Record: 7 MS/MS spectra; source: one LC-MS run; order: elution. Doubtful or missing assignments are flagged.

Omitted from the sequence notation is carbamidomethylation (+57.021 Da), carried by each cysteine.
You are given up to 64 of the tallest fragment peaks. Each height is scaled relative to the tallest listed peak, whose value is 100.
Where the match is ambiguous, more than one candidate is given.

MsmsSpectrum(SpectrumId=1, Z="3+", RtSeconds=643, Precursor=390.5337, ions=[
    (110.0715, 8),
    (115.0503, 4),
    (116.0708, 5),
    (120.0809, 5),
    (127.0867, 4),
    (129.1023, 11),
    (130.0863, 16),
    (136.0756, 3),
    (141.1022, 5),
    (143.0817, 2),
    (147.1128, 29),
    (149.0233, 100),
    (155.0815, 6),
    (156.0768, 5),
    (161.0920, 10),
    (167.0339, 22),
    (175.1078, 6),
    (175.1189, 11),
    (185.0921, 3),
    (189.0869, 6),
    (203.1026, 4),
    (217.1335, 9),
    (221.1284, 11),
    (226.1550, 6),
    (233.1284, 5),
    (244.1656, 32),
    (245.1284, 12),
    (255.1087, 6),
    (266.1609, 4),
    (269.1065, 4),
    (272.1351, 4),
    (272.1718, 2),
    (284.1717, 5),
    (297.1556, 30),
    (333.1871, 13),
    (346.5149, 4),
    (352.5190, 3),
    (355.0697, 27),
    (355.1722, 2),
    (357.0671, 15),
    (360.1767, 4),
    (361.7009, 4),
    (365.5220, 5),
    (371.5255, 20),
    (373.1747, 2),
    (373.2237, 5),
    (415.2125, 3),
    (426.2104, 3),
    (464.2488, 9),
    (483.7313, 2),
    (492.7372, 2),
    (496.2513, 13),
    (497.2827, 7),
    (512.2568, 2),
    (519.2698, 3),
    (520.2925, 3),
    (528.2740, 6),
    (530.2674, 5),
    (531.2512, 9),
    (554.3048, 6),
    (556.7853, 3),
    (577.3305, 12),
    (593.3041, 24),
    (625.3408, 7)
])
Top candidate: DRPGSK(+114.04)MHK
Assignment confidence: 0.80
Peak labels:
147.1128 y1
284.1717 y2
415.2125 y3
272.1351 b2
426.2104 b4
129.1023 y1-H2O
130.0863 y1-NH3
266.1609 y2-H2O
519.2698 y8-NH3++
255.1087 b2-NH3
110.0715 imm. H

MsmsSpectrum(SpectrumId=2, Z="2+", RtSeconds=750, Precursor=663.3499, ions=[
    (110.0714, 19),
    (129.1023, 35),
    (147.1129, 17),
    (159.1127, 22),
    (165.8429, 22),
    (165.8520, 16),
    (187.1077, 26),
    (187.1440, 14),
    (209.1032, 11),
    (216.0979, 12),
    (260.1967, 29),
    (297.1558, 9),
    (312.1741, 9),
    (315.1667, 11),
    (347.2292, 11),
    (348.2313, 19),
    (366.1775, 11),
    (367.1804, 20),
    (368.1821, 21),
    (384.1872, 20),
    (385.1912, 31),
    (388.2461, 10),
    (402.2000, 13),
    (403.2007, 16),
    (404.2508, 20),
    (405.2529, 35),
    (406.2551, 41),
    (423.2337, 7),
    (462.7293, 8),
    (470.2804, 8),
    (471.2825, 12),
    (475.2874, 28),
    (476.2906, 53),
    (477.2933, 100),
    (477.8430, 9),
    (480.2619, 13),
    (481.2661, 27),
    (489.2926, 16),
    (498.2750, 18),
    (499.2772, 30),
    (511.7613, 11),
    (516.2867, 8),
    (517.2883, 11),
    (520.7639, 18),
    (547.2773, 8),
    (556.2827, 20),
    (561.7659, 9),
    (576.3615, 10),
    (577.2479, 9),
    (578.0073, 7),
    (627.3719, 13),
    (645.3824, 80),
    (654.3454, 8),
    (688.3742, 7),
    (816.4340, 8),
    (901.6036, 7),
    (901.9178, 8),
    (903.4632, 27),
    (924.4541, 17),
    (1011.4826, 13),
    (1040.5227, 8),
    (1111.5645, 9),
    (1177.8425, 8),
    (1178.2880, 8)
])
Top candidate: TIAHSQSQAINR
Assignment confidence: 0.99
Modified residues: none
Explained intensity: 16%
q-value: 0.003
Taxon: Phaffia rhodozyma
Residues the ladder does not order: T1-I2, S7-A9, I10-R12
Peak labels:
688.3742 y6
816.4340 y7
903.4632 y8
1040.5227 y9
520.7639 y9++
1111.5645 y10
556.2827 y10++
423.2337 b4
924.4541 b9
462.7293 b9++
511.7613 y9-H2O++
547.2773 y10-H2O++
187.1440 a2
654.3454 p-H2O++
110.0714 imm. H

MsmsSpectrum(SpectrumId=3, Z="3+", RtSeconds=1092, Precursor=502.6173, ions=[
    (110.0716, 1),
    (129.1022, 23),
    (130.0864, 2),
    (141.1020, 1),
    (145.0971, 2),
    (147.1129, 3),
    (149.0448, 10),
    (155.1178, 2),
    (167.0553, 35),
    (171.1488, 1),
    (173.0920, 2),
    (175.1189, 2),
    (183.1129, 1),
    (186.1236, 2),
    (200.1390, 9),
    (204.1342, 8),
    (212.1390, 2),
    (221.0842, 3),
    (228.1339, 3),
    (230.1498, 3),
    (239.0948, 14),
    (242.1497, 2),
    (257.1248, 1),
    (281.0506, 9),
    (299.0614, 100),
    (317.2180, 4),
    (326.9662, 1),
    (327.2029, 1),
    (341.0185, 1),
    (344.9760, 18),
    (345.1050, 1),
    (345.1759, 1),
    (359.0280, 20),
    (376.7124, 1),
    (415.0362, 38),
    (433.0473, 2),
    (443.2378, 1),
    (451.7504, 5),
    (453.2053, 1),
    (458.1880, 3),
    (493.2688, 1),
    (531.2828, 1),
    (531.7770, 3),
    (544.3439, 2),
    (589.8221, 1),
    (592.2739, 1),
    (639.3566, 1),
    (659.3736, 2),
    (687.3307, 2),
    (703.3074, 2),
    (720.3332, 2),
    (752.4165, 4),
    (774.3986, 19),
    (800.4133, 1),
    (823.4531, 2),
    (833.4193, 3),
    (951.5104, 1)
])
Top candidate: NIVVQQAPK(+114.04)THR via the M+1 peak
Assignment confidence: 0.75
Peak labels:
175.1189 y1
752.4165 y5
376.7124 y5++
823.4531 y6
951.5104 y7
589.8221 y9++
639.3566 y10++
228.1339 b2
327.2029 b3
531.2828 y8-H2O++
531.7770 y8-NH3++
200.1390 a2
110.0716 imm. H

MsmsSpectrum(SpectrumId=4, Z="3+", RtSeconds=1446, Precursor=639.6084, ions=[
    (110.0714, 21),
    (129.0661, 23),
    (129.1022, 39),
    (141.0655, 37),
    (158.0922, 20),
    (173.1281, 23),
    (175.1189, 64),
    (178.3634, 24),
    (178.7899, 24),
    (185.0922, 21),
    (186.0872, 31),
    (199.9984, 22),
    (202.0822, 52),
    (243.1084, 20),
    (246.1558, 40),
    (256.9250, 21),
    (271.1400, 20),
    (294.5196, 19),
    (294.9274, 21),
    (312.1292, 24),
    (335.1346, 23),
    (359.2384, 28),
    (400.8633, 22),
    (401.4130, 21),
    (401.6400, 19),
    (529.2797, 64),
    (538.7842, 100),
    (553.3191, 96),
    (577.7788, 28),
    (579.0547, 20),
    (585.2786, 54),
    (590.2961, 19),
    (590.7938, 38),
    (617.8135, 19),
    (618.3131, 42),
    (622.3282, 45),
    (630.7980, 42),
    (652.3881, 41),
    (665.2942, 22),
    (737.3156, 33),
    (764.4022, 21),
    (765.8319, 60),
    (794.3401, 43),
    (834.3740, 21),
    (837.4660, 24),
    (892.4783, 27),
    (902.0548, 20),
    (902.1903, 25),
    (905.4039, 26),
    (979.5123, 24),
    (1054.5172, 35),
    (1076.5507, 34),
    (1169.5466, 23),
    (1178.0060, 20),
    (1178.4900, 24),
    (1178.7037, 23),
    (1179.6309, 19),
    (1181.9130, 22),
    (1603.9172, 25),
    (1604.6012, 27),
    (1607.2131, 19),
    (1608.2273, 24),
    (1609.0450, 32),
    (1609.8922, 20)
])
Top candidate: GGAGSGGGSCDGCGQVGHLAR
Assignment confidence: 0.75
Peak labels:
175.1189 y1
246.1558 y2
359.2384 y3
553.3191 y5
652.3881 y6
837.4660 y8
1054.5172 y10
1169.5466 y11
585.2786 y11++
665.2942 y12++
737.3156 y14++
765.8319 y15++
794.3401 y16++
186.0872 b3
243.1084 b4
312.1292 b5-H2O
158.0922 a3
202.0822 GSG internal
110.0714 imm. H

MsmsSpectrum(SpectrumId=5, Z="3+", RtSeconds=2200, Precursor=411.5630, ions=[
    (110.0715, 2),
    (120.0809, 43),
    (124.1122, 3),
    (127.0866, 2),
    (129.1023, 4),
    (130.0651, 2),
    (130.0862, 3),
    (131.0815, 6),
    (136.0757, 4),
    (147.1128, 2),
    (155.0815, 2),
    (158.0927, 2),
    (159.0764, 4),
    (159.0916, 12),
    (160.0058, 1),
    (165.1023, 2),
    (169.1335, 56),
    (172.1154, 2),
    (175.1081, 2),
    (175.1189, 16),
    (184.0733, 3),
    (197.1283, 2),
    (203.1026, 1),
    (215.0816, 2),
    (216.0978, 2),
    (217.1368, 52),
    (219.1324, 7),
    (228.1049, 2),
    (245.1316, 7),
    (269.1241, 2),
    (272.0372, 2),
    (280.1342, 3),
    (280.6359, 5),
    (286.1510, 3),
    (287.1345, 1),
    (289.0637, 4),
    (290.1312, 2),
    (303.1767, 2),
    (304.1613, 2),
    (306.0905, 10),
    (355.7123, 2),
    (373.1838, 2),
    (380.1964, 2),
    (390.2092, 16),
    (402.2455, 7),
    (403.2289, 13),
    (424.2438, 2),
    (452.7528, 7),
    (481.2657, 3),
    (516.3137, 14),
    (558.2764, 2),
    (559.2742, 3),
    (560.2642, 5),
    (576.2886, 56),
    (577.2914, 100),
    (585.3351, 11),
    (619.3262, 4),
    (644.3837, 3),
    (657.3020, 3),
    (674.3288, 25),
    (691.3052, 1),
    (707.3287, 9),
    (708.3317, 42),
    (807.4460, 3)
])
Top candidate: SALGPYK(+114.04)GGLR
Assignment confidence: 0.90
Modified residues: a diglycine remnant of ubiquitin on K7
Explained intensity: 9%
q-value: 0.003
Taxon: Phaffia rhodozyma
Residues the ladder does not order: S1-A2, G8-L10
Peak labels:
175.1189 y1
402.2455 y4
644.3837 y5
807.4460 y6
452.7528 y7++
481.2657 y8++
159.0764 b2
158.0927 y1-NH3
131.0815 a2
136.0757 imm. Y

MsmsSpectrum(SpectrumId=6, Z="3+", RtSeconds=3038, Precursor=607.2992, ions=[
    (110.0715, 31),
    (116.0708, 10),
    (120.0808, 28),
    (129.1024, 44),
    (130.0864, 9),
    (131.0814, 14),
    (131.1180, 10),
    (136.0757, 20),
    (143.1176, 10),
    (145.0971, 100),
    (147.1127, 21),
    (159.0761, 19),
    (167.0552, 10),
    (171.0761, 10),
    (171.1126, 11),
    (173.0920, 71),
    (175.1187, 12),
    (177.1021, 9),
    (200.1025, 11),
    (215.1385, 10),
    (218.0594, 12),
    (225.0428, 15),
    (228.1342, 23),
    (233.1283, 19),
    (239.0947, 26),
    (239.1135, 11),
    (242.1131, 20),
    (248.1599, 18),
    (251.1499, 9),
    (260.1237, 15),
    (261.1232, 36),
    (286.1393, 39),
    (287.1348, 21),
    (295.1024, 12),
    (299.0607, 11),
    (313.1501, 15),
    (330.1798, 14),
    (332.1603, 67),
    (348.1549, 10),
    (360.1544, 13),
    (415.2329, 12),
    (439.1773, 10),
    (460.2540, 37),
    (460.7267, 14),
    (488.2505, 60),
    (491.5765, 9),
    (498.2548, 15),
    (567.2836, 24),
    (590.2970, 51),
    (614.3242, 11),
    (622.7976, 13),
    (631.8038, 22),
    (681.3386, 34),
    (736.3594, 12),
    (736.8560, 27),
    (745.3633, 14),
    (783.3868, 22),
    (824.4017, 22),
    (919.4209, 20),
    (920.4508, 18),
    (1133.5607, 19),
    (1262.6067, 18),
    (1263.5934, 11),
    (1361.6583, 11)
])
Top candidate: TASAQVEGGVHGLN(+0.98)SYTK
Assignment confidence: 0.95
Modified residues: deamidation on N14
Explained intensity: 59%
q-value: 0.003
Taxon: Phaffia rhodozyma
Residues the ladder does not order: T1-A2, G8-V10, G12-N14, S15-Y16
Peak labels:
147.1127 y1
248.1599 y2
498.2548 y4
783.3868 y7
920.4508 y8
460.7267 y8++
1133.5607 y11
567.2836 y11++
1262.6067 y12
631.8038 y12++
1361.6583 y13
681.3386 y13++
745.3633 y14++
824.4017 y16++
173.0920 b2
260.1237 b3
129.1024 y1-H2O
130.0864 y1-NH3
116.0708 y2-NH3++
622.7976 y12-H2O++
736.3594 y14-H2O++
736.8560 y14-NH3++
242.1131 b3-H2O
313.1501 b4-H2O
145.0971 a2
131.0814 AS-CO internal
143.1176 GL-CO internal
159.0761 AS internal
171.1126 GL internal
200.1025 AQ internal
228.1342 QV internal
286.1393 VEG internal
287.1348 SAQ internal
110.0715 imm. H
136.0757 imm. Y

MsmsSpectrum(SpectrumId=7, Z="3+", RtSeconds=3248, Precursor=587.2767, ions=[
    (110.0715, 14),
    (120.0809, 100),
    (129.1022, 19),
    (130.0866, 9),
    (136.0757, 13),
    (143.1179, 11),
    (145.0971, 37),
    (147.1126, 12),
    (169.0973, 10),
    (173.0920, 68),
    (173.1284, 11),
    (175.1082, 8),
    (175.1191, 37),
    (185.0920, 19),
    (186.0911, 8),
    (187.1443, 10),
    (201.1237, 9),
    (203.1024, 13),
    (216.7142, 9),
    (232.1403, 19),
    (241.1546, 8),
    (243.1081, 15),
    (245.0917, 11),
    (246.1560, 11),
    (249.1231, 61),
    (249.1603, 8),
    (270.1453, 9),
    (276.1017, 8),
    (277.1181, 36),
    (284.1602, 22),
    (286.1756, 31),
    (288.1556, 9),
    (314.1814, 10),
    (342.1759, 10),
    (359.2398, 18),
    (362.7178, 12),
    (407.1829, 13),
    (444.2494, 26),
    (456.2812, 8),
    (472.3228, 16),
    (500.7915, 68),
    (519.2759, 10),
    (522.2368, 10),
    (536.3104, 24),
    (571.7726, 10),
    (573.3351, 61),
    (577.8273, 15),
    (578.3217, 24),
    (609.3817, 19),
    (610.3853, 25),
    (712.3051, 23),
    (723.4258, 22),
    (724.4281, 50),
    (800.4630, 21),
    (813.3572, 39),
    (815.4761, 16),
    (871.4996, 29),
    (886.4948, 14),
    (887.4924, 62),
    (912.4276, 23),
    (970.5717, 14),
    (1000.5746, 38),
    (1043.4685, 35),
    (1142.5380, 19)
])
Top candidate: FEAGNVVMVTGGHNN(+0.98)GR
Assignment confidence: 0.90
Also possible: FEAGNVVMVTGGHN(+0.98)NGR (prob. 0.10)
Modified residues: deamidation on N15
Explained intensity: 32%
Taxon: Phaffia rhodozyma
Residues the ladder does not order: F1-E2, A3-V6, G11-N15
Peak labels under the best match:
175.1191 y1
232.1403 y2
712.3051 y7
813.3572 y8
407.1829 y8++
912.4276 y9
1043.4685 y10
522.2368 y10++
1142.5380 y11
571.7726 y11++
277.1181 b2
249.1231 a2
243.1081 AGN internal
342.1759 AGNV internal
110.0715 imm. H
120.0809 imm. F

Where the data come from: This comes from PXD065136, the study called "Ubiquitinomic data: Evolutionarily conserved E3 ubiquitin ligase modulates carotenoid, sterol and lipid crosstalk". The sample under study is from Phaffia rhodozyma. Sample details: strain: CBS 6938; material: cells; time: 12 h culture; extract: K-ε-GG ubiquitin remnant peptide enrichment. Protein cleavage by trypsin. Acquisition: HCD on Q Exactive HF-X.